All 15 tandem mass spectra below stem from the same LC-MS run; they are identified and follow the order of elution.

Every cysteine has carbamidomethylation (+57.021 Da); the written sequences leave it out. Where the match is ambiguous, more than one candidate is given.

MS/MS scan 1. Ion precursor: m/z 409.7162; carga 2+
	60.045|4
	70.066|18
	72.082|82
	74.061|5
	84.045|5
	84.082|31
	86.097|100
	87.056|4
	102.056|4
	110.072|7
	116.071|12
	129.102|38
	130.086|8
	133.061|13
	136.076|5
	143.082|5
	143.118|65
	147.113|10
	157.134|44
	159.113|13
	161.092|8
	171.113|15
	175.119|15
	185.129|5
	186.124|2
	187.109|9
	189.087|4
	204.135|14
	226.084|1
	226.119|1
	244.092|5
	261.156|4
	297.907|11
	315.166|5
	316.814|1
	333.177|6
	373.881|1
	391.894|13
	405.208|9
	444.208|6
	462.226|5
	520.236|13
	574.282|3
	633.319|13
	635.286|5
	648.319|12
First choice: AVSVEEGK
Estimated probability: 0.99
Error: -0.4 ppm
Precursor neutral mass: 817.418 Da
Fragment assignments: imm(V) 72.08, a2 143.12, y1-H2O 129.10, imm(K-NH3) 84.08, b2 171.11, y2 204.14, y6 648.32, y1 147.11, y2-NH3 187.11, y1-NH3 130.09, y4-H2O 444.21, y3 333.18, y3-H2O 315.17, imm(E-H2O) 84.05, imm(E) 102.06, imm(S) 60.05, y2-H2O 186.12

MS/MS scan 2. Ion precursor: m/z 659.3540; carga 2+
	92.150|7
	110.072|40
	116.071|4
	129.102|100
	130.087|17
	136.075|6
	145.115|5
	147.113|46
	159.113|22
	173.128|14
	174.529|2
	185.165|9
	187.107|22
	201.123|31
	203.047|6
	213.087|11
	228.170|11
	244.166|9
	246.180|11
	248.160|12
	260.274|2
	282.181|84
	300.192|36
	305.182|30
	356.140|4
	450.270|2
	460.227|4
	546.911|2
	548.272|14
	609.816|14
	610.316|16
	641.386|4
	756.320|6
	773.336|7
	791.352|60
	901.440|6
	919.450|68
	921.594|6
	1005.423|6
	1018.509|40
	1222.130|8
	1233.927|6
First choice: VSLVKNENEGTK
Estimated probability: 0.99
Error: -0.1 ppm
Precursor neutral mass: 1316.693 Da
Fragment assignments: y1-H2O 129.10, b3-H2O 282.18, y8 919.45, y7 791.35, y1 147.11, y9 1018.51, b3 300.19, int(SL) 201.12, y3 305.18, b2 187.11, a2 159.11, y1-NH3 130.09, y11^2 M+1 610.32, int(SL-CO) 173.13, y5 548.27, y11^2 609.82, y2 248.16, int(VK) 228.17, y7-H2O 773.34, y8-H2O 901.44, y8^2 460.23

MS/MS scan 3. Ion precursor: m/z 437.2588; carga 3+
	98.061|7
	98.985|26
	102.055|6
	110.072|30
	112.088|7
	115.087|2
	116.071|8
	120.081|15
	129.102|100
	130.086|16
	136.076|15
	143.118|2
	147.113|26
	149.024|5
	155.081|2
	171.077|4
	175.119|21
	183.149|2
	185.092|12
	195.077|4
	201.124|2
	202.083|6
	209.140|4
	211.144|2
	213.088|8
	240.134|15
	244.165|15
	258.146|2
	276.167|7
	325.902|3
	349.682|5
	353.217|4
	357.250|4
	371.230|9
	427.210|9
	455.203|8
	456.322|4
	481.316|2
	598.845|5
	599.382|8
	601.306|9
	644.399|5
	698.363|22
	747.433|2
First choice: IKEKLPGYHPK
Estimated probability: 0.99
Error: -0.6 ppm
Precursor neutral mass: 1308.755 Da
Fragment assignments: y1-H2O 129.10, imm(H) 110.07, y1 147.11, y6 698.36, y1-NH3 130.09, imm(Y) 136.08, y2 244.17, b3 371.23, y5 601.31, int(PGYH) 455.20, imm(E) 102.06, y6^2 349.68, y10^2 598.85, b3-H2O 353.22, b4-H2O 481.32

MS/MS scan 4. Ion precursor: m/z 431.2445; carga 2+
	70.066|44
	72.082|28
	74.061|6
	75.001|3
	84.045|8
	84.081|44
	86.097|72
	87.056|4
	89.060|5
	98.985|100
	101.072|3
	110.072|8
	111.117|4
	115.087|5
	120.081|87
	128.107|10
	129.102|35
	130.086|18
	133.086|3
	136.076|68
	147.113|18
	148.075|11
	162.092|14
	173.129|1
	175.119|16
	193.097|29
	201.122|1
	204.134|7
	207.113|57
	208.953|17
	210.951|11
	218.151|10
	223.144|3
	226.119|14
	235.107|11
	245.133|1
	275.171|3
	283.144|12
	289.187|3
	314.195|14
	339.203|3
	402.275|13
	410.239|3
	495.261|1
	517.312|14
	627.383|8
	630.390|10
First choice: FSPQLAAK
Estimated probability: 0.98
Error: -1.3 ppm
Precursor neutral mass: 860.474 Da
Fragment assignments: imm(F) 120.08, imm(L/I) 86.10, a2 207.11, imm(K-NH3) 84.08, imm(P) 70.07, y1-H2O 129.10, y1-NH3 130.09, y1 147.11, y6^2 314.20, int(PQ) 226.12, y4 402.28, b2 235.11, y2 218.15, y6 627.38, imm(Q-NH3) 84.05, imm(Q) 101.07, int(PQLA) 410.24, int(PQL) 339.20, y3 289.19, y2-NH3 201.12

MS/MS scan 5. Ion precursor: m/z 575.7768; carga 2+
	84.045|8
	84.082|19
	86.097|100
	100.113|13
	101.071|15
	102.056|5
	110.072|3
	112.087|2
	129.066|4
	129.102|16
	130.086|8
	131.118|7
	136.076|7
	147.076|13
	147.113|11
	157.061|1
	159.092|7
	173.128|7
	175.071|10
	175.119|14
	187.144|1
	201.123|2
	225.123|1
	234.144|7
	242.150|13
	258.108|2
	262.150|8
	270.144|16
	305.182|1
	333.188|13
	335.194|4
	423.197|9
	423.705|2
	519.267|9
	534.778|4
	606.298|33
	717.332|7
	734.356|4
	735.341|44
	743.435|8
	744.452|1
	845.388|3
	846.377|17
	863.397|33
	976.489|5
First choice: SSLQESWASR
Estimated probability: 0.99
Error: -2.1 ppm
Precursor neutral mass: 1149.539 Da
Fragment assignments: imm(L/I) 86.10, y6 735.34, y7 863.40, y5 606.30, y7-NH3 846.38, b3-H2O 270.14, imm(Q) 101.07, y1 175.12, int(LQ) 242.15, y3 333.19, a2 147.08, b2 175.07, y7-H2O^2 423.20, y4 519.27, imm(E-H2O) 84.05, y2 262.15, imm(W) 159.09, y6-H2O 717.33, int(SL-CO) 173.13, y8 976.49, imm(E) 102.06, y7-H2O 845.39, int(QE) 258.11, imm(R-NH3) 112.09, int(SL) 201.12, b2-H2O 157.06

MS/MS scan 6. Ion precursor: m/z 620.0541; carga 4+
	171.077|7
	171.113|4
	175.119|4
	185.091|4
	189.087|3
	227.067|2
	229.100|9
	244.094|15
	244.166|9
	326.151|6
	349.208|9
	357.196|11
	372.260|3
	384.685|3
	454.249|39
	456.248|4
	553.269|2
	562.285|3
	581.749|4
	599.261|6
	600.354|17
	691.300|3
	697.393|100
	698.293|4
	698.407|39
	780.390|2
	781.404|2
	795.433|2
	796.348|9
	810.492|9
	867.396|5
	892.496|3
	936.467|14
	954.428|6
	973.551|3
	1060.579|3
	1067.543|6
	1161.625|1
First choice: DQTSHQVASSSSTTSYLPPMKPK
Estimated probability: 0.99
Error: -1.3 ppm
Precursor neutral mass: 2476.187 Da
Fragment assignments: int(PPMK) 454.25, y5 600.35, b2 244.09, int(PMK) 357.20, y2 244.17, y6^2 349.21, b7 796.35, y7 810.49, int(PM) 229.10, int(TS-H2O) 171.08, b9 954.43, int(PPM) 326.15, b12-H2O^2 599.26, b8 867.40, int(VA) 171.11, y9 1060.58, int(TS) 189.09, y3 372.26, y8 973.55, b2-NH3 227.07, y10 1161.63

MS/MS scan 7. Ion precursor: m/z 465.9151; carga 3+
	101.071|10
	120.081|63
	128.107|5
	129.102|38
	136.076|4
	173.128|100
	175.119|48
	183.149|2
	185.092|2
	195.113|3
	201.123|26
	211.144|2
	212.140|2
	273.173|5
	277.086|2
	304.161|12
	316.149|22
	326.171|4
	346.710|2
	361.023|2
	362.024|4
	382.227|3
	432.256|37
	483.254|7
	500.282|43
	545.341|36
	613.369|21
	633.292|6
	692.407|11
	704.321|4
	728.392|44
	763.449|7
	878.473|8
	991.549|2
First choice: KM[Oxidation]ELDAFLKER
Estimated probability: 0.99
Error: +0.5 ppm
Precursor neutral mass: 1394.723 Da
Fragment assignments: imm(F) 120.08, y1 175.12, y3 432.26, y4 545.34, y2 304.16, y5 692.41, y7 878.47, y6 763.45, b5 633.29, y4^2 273.17, b6 704.32, y6^2 382.23, y8 991.55, b2-CH4SO 212.14, y5^2 346.71, int(M[Oxidation]E) 277.09

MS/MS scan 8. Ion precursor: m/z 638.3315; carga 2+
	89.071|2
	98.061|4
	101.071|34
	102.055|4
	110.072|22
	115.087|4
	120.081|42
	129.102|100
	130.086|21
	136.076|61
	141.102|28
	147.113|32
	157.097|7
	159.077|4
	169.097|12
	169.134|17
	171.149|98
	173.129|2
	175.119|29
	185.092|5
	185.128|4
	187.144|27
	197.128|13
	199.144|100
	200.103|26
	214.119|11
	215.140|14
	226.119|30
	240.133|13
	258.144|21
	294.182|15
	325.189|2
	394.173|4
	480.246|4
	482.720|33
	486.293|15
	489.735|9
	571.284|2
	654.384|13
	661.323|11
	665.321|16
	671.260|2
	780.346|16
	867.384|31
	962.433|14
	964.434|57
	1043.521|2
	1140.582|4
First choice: VVIPSDGQGEFK
Estimated probability: 0.99
Error: -1.7 ppm
Precursor neutral mass: 1274.648 Da
Fragment assignments: y1-H2O 129.10, b2 199.14, a2 171.15, y9 964.43, imm(F) 120.08, imm(Q) 101.07, y9^2 482.72, y1 147.11, y8 867.38, y1-NH3 130.09, y7 780.35, y6 665.32, y2 294.18, int(PS-CO) 157.10, int(PS) 185.09, imm(E) 102.06, y4 480.25

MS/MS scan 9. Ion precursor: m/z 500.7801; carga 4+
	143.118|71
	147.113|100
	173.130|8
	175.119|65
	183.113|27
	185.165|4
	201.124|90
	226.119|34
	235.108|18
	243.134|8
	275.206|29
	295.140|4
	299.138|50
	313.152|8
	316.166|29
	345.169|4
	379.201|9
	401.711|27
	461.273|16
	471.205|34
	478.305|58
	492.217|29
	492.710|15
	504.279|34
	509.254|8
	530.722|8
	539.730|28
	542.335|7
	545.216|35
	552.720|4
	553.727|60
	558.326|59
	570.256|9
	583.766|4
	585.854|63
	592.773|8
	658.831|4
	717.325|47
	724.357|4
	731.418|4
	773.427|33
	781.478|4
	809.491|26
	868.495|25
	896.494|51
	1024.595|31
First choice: YYKDFLSQGVRPSALKK
Estimated probability: 0.99
Error: +1.1 ppm
Precursor neutral mass: 1999.091 Da
Fragment assignments: y1 147.11, y11^2 585.85, y9^2 478.31, a2 299.14, b5 717.33, int(KDFL) 504.28, y2 275.21, b4 570.26, y10^2 542.34

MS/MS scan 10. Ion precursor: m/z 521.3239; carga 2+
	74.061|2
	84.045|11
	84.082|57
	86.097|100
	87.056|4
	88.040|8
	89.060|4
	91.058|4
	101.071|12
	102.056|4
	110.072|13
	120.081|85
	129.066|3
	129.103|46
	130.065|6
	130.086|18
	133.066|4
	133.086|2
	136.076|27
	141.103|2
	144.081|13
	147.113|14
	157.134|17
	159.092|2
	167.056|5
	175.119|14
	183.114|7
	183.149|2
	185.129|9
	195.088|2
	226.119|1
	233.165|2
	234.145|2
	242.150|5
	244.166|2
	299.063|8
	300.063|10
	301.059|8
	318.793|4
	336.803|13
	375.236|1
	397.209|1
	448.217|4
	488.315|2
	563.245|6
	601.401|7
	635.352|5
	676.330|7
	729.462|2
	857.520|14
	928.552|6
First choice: LAGAQLLLSR
Estimated probability: 0.99
Error: -0.9 ppm
Precursor neutral mass: 1040.633 Da
Fragment assignments: imm(L/I) 86.10, a2 157.13, y1 175.12, y8 857.52, imm(Q) 101.07, imm(Q-NH3) 84.05, b2 185.13, y5 601.40, y9 928.55, b3 242.15, y4 488.32, y6 729.46, y3 375.24

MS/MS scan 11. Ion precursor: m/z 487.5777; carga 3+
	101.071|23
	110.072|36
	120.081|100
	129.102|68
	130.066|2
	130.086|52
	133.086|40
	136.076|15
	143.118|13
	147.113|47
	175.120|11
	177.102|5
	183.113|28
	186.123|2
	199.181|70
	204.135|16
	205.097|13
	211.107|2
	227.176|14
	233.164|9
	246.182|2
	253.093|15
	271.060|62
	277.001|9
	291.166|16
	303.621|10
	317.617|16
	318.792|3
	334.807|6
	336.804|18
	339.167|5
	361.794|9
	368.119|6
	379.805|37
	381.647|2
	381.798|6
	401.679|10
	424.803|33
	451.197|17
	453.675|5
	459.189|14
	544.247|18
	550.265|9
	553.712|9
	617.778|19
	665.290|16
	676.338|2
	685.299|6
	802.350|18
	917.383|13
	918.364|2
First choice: LLFGLDHDVCSGK
Estimated probability: 0.99
Error: -1.1 ppm
Precursor neutral mass: 1459.711 Da
Fragment assignments: imm(F) 120.08, a2 199.18, y1-H2O 129.10, y1-NH3 130.09, y1 147.11, imm(H) 110.07, y11^2 617.78, y7 802.35, y10^2 544.25, y4 451.20, y6 665.29, y3 291.17, y2 204.14, int(DH) 253.09, y8^2 459.19, b2 227.18, int(FG) 205.10, y8 917.38, y7^2 401.68, y5 550.27, int(DHD) 368.12, int(FG-CO) 177.10, y2-H2O 186.12

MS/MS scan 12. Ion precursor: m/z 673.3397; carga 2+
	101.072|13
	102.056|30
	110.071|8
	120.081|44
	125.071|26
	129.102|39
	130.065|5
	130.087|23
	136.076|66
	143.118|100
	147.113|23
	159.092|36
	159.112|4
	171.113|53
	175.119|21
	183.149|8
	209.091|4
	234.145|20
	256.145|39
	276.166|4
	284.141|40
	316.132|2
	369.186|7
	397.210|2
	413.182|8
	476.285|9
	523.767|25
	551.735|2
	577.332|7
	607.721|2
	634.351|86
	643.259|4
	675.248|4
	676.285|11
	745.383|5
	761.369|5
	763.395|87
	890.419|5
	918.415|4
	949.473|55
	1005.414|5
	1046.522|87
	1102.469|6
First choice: GLEPWEGTSLTR
Estimated probability: 0.99
Error: -1.9 ppm
Precursor neutral mass: 1344.665 Da
Fragment assignments: a2 143.12, y7 763.40, y9 1046.52, y6 634.35, y8 949.47, b2 171.11, int(PW) 284.14, int(PW-CO) 256.15, imm(W) 159.09, imm(E) 102.06, y9^2 523.77, y1 175.12, y4 476.29, int(EPW) 413.18, y5 577.33, y7-H2O 745.38, y2 276.17, b4 397.21, int(WE) 316.13

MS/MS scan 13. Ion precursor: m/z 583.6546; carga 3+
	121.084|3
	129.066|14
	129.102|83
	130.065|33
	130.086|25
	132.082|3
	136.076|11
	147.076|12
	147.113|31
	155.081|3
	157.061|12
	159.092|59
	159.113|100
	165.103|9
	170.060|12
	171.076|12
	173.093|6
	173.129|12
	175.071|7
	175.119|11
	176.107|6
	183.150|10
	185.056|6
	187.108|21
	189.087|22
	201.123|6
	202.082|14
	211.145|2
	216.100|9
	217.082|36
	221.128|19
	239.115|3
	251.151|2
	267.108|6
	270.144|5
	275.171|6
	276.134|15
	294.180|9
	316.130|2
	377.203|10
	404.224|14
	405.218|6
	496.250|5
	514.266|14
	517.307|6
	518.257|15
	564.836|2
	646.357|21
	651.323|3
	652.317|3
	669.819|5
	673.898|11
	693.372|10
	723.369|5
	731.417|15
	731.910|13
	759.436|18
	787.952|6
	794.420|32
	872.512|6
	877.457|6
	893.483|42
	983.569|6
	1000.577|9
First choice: SSLDAFKQILKNEGAK
Estimated probability: 0.99
Error: -2.8 ppm
Precursor neutral mass: 1747.942 Da
Fragment assignments: y1-H2O 129.10, y1 147.11, y1-NH3 130.09, y6 646.36, y7 759.44, y13^2 731.42, y5 518.26, a2 147.08, b2-H2O 157.06, y12^2 673.90, y9 1000.58, b2 175.07, y2-NH3 201.12, b8 877.46, y9-NH3 983.57, y8 872.51, y3 275.17, y14^2 787.95, b3-H2O 270.14, y10^2 564.84

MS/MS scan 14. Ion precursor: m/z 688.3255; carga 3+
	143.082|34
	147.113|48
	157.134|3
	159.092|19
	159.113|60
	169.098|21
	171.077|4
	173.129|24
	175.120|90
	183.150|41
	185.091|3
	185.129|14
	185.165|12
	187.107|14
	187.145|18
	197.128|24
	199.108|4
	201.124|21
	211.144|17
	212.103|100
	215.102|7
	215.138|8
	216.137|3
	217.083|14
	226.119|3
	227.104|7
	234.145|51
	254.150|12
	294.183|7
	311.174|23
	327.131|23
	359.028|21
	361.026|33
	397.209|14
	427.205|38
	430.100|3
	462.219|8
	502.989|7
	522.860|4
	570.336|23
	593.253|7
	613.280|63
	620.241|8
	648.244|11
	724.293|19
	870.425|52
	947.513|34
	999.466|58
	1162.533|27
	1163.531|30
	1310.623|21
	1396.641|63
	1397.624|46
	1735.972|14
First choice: AAVDPNVSFYEGTVWHDR
Estimated probability: 0.90
Error: +0.1 ppm
Precursor neutral mass: 2061.955 Da
Fragment assignments: y1 175.12, y4 613.28, y11 1396.64, y8 999.47, y7 870.43, y3 427.21, b2 143.08, y9 M+1 1163.53, y9 1162.53, int(PNV) 311.17, int(DPN) 327.13, imm(W) 159.09

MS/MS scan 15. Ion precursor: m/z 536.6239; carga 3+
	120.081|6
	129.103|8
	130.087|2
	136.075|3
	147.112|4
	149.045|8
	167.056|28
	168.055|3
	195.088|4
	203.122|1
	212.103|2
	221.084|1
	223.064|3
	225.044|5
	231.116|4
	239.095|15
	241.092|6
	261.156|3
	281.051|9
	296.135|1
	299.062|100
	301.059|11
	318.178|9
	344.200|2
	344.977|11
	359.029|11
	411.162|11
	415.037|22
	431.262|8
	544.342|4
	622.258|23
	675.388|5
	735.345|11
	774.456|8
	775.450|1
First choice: GHTDPNIVVMLIGNK
Estimated probability: 0.99
Error: -0.1 ppm
Precursor neutral mass: 1606.850 Da
Fragment assignments: b6 622.26, b4 411.16, b7 735.35, y3 318.18, y4 431.26, y1-H2O 129.10, y7 774.46, y6 675.39, y5 544.34, b2 195.09, y1 147.11, y2 261.16, y1-NH3 130.09, int(VML) 344.20, b3 296.14

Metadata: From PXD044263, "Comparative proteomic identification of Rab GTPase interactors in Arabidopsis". The sample derives from Arabidopsis thaliana. Experimental condition: strain: Col-0; material: roots; treatment: naphthyl acetic acid; dose: 5 µM; time: 3 days after treatment (17 days growth); medium: 0.3x Murashige and Skoog, 1% sucrose, liquid; extract: anti-GFP co-immunoprecipitation of crosslinked microsomes. The digesting enzyme was trypsin. The peptides were measured on Q Exactive.